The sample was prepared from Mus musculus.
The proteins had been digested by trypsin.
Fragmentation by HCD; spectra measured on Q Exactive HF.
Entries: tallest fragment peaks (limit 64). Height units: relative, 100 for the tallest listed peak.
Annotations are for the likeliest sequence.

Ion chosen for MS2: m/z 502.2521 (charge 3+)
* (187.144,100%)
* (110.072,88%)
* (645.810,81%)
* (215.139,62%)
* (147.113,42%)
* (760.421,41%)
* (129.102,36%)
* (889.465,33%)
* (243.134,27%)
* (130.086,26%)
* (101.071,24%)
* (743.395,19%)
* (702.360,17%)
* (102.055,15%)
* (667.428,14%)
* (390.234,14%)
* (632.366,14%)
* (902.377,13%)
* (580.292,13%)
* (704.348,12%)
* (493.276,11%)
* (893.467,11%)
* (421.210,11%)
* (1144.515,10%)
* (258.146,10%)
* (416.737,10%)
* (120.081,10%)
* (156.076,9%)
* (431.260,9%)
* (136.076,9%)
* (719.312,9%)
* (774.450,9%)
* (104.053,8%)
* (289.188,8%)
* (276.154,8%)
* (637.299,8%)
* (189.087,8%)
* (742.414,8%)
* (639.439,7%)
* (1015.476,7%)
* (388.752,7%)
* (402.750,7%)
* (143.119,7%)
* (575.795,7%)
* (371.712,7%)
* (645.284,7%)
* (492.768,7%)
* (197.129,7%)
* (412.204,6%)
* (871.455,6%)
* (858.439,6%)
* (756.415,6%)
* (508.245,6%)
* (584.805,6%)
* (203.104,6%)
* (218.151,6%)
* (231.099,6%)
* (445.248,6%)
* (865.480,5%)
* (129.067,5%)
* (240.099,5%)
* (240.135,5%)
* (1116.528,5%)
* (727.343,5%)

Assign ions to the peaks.
147.113 y1 +K | 276.154 y2 +E | 580.292 y9++ | 645.810 y10++ +M | 702.360 y11++ +L | 215.139 b2 +TL | 1116.528 b9 | 129.102 y1-H2O | 130.086 y1-NH3 | 258.146 y2-H2O | 637.299 y10-NH3++ | 197.129 b2-H2O | 727.343 b6-NH3 | 421.210 b7-H2O++ | 187.144 a2 | 101.071 imm Q | 102.055 imm E | 104.053 imm M

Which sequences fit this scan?
TLMNRQDQELEK
Estimated confidence: almost certain, 99%
Probably mixed in: IEQELTAAK, charge 2, m/z 501.78; its peaks: 218.151 y2 | 243.134 b2 | 289.188 y3 | 390.234 y4 | 632.366 y6 | 760.421 y7 | 889.465 y8